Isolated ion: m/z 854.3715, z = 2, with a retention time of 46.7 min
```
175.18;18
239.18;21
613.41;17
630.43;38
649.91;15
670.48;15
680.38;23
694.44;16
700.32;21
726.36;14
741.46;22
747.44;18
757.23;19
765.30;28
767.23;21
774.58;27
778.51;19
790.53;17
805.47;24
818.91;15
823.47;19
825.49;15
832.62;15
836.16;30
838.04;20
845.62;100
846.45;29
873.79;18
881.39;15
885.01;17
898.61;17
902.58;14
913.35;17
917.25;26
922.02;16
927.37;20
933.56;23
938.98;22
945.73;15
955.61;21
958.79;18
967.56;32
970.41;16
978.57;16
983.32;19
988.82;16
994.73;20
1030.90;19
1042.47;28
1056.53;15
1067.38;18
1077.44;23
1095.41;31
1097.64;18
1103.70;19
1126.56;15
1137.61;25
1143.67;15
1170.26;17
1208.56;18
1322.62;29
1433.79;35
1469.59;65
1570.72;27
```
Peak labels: 175.18 (y1 +R), 680.38 (y5), 967.56 (y8 +DGD), 1095.41 (y9 +Q), 1208.56 (y10 +I), 1322.62 (y11 +N), 1469.59 (y12 +F), 1570.72 (y13 +T), 239.18 (b2 +HT), 613.41 (b5 +FNI), 741.46 (b6 +Q), 913.35 (b8 +DG), 1143.67 (b10 +DD), 1077.44 (y9-H2O), 1126.56 (b10-NH3), 845.62 (parent-H2O^2+)
Peptide candidates:
  HTFNIQDGDDFQDR, probability 0.99
Modifications: none; Monoisotopic mass: 1706.7285 Da; Mass error: -0.0 ppm; Matched intensity: 33%; Backbone bonds with an ion: 10 of 13; Source protein: Thioredoxin, mitochondrial isoform X1 (TXN2, A0ABM5GEU5); Organism: Pogona vitticeps; Residues whose order the peaks leave open: D7-G8, F11-D13

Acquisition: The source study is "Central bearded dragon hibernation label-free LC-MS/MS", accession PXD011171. Species: Pogona vitticeps. The digestion used trypsin. MS used: Orbitrap Fusion Lumos. Fragment m/z values are accurate only to about 0.5.